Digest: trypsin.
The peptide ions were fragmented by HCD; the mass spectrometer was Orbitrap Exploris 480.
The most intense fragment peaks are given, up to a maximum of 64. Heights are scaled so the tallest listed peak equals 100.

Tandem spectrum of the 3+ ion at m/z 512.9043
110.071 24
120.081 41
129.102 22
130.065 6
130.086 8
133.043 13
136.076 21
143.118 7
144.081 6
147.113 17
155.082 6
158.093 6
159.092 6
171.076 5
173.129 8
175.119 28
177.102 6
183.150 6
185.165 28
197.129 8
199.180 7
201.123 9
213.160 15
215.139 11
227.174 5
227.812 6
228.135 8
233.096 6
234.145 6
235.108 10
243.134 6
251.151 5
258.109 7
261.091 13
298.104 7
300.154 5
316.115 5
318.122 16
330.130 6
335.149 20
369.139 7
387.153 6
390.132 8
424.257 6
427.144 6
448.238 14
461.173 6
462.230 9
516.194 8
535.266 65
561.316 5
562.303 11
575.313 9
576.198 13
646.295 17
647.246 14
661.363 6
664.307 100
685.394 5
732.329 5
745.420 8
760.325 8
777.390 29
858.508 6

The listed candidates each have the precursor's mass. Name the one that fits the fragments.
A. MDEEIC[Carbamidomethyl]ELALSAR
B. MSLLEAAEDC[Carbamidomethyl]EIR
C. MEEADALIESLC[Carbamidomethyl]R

Pick C, MEEADALIESLC[Carbamidomethyl]R. b and y ions that find a matching peak: 1 for A, 1 for B and 12 for C.

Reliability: 99%
Peak assignments:
664.307  y5
535.266  y4
777.390  y6
175.119  y1
335.149  y2
646.295  y5-18
318.122  y2-17
448.238  y3
647.246  b6
261.091  b2
133.043  Imm-C(cam)
576.198  b5
215.139  int(IE-28)
201.123  int(SL)
390.132  b3
760.325  b7
173.129  int(SL-28)
199.180  int(LI-28)
298.104  int(EAD-18)
258.109  int(ADA)
243.134  int(IE)
387.153  int(EADA)
330.130  int(EEA)
158.093  y1-17
233.096  a2
461.173  b4
300.154  int(DAL)
732.329  a7
316.115  int(EAD)
227.174  int(LI)